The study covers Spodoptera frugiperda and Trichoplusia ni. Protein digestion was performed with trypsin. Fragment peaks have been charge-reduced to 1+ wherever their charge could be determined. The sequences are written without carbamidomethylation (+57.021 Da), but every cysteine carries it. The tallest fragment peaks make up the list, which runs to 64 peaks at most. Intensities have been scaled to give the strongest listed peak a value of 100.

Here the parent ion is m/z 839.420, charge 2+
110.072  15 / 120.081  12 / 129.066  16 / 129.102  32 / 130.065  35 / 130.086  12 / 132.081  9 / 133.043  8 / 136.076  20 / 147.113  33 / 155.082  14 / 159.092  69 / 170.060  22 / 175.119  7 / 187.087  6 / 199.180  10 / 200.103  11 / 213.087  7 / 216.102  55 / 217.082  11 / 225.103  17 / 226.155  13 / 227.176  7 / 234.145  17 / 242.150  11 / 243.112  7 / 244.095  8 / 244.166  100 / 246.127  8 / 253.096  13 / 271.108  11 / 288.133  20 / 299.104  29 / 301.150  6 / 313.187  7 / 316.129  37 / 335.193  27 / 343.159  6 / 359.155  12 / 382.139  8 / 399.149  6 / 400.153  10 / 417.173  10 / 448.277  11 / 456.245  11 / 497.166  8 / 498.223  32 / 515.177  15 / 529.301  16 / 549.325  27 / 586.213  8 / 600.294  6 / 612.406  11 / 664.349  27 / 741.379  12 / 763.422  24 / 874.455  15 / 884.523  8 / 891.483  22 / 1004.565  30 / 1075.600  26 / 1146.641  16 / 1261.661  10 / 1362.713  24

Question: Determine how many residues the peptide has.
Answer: 15 amino acid residues.

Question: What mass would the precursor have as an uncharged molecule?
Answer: Take the m/z, subtract 1.00728, multiply what remains by 2, and you get 1676.825 Da.

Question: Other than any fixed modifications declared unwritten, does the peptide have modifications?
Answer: No reportable modification.

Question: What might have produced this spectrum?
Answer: WETDAALQVDTLTSK
Confidence in the match: 99%

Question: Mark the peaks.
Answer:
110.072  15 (unassigned) / 120.081  12 (unassigned) / 129.066  16 (unassigned) / 129.102  32 (y1-18) / 130.065  35 (unassigned) / 130.086  12 (y1-17) / 132.081  9 (unassigned) / 133.043  8 (unassigned) / 136.076  20 (unassigned) / 147.113  33 (y1) / 155.082  14 (unassigned) / 159.092  69 (immonium W) / 170.060  22 (unassigned) / 175.119  7 (unassigned) / 187.087  6 (unassigned) / 199.180  10 (unassigned) / 200.103  11 (unassigned) / 213.087  7 (unassigned) / 216.102  55 (unassigned) / 217.082  11 (int(TD)) / 225.103  17 (unassigned) / 226.155  13 (unassigned) / 227.176  7 (unassigned) / 234.145  17 (y2) / 242.150  11 (int(LQ)) / 243.112  7 (unassigned) / 244.095  8 (unassigned) / 244.166  100 (unassigned) / 246.127  8 (unassigned) / 253.096  13 (unassigned) / 271.108  11 (unassigned) / 288.133  20 (a2) / 299.104  29 (unassigned) / 301.150  6 (unassigned) / 313.187  7 (int(ALQ)) / 316.129  37 (b2) / 335.193  27 (y3) / 343.159  6 (int(QVD)) / 359.155  12 (int(TDAA)) / 382.139  8 (unassigned) / 399.149  6 (unassigned) / 400.153  10 (unassigned) / 417.173  10 (b3) / 448.277  11 (y4) / 456.245  11 (int(LQVD)) / 497.166  8 (unassigned) / 498.223  32 (unassigned) / 515.177  15 (unassigned) / 529.301  16 (y10-18(2+)) / 549.325  27 (y5) / 586.213  8 (unassigned) / 600.294  6 (unassigned) / 612.406  11 (unassigned) / 664.349  27 (y6) / 741.379  12 (unassigned) / 763.422  24 (y7) / 874.455  15 (y8-17) / 884.523  8 (unassigned) / 891.483  22 (y8) / 1004.565  30 (y9) / 1075.600  26 (y10) / 1146.641  16 (y11) / 1261.661  10 (y12) / 1362.713  24 (y13)

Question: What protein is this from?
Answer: Muscle-specific protein 300 kDa isoform X1 (LOC118265080, A0A9R0F4L3, Spodoptera frugiperda), residues 16524 to 16538; it is shared, with other genes numbering 2.

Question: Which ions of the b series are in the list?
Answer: b2 and b3.

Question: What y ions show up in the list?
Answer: y1, y2, y3, y4, y5, y6, y7, y8, y9, y10, y11, y12 and y13.

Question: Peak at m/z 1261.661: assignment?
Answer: Ion y12 is the peak at m/z 1261.661: the last 12 residues (DAALQVDTLTSK), charge 1+.